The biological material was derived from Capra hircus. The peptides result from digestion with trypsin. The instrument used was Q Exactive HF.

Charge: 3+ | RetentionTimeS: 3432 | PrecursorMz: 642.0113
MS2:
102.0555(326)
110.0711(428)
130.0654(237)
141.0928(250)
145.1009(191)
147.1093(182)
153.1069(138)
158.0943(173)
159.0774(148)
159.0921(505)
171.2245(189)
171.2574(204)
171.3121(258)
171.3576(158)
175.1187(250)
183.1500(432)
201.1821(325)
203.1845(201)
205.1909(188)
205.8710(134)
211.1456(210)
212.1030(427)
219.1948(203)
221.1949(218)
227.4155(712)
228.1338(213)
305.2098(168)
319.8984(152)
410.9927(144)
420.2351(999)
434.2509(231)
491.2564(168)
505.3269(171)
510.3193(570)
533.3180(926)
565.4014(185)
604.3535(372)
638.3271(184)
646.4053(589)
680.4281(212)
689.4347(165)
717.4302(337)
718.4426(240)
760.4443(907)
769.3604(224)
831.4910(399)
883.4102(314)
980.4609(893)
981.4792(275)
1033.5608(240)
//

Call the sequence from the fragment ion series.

The precursor, m/z 642.0113 with charge state 3+, has neutral mass 1923.012 Da.

Reading from the C-terminal end, the y series starts at water plus a proton (19.018):
y1 175.1187: +156.1009 = R
y 491.2564: +316.1377 = a gap that fits C(+57.02) + R (order open)
y 638.3271: +147.0707 = F
y 769.3604: +131.0333 = M
y 883.4102: +114.0498 = N
y 980.4609: +97.0507 = P
The whole peptide (MH+) lies 943.56 above the last y ion, matching residues not identified by this step

b series | from N-terminus | start H+ (1.007):
b1 420.2351: +419.2278 = D with the terminal +304.21
b2 533.3180: +113.0829 = L/I
b3 646.4053: +113.0873 = L/I
b4 760.4443: +114.0390 = N
b5 831.4910: +71.0467 = A

The complement of y 980.4609 lies 113.07 from b 831.4910: L/I

What the steps support is [iTRAQ8plex]-DLLNALPNMF{316.1377}R; they leave the rest open. Leu and Ile weigh the same, so both are written L.

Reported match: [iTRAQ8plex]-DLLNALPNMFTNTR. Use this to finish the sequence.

316.1377 = TNT (calculated 316.138)
Total: 1923.019 Da calculated, 1923.012 Da from the precursor.

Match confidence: near certain
Identified fragments: 158.0943 is y1-NH3, 175.1187 is y1, 305.2098 is intact tag, 420.2351 is b1, 491.2564 is y4, 505.3269 is a2, 533.3180 is b2, 638.3271 is y5, 646.4053 is b3, 760.4443 is b4, 769.3604 is y6, 831.4910 is b5, 883.4102 is y7, 980.4609 is y8